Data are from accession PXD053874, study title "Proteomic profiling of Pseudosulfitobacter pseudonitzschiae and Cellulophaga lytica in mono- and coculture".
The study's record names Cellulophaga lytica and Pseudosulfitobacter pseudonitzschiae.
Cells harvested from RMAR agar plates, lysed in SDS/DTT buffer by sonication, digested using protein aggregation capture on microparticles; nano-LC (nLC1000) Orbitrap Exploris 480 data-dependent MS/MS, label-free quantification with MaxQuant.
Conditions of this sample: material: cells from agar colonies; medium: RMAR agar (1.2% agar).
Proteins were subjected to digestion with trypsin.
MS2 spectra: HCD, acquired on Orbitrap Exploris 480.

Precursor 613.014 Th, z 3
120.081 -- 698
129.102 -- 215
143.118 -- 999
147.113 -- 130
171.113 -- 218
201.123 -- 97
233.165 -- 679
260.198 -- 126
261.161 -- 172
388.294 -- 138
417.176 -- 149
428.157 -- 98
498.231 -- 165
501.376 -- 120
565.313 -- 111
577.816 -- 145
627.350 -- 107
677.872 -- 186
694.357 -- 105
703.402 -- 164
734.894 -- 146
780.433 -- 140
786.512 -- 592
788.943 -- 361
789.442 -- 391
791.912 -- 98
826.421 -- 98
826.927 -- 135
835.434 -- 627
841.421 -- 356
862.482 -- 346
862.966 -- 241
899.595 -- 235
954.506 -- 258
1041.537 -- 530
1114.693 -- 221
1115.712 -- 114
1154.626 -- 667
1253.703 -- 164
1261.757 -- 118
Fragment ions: {"y1 +K": 147.11, "y2 +L": 260.20, "y3 +K": 388.29, "y4 +L": 501.38, "y7 +GDI": 786.51, "y8 +I": 899.60, "y10 +SQ": 1114.69, "y11 +F": 1261.76, "y13(2+) +GS": 703.40, "y15(2+) +GN": 788.94, "y16(2+) +F": 862.48, "b2 +IF": 261.16, "y1-H2O": 129.10, "y15-NH3(2+)": 780.43, "a2": 233.17, "imm. F": 120.08, "y15(2+) iso1": 789.44}
Candidate sequences: {"IFGNGSFSQIGDILKLK": "confident, 99%"}
Modifications: none
Formula: C85H137N21O24
Calculated monoisotopic mass: 1836.0145 Da
Matched intensity: 45%
Organism: Cellulophaga lytica
Cleavage: one end was not made by the enzyme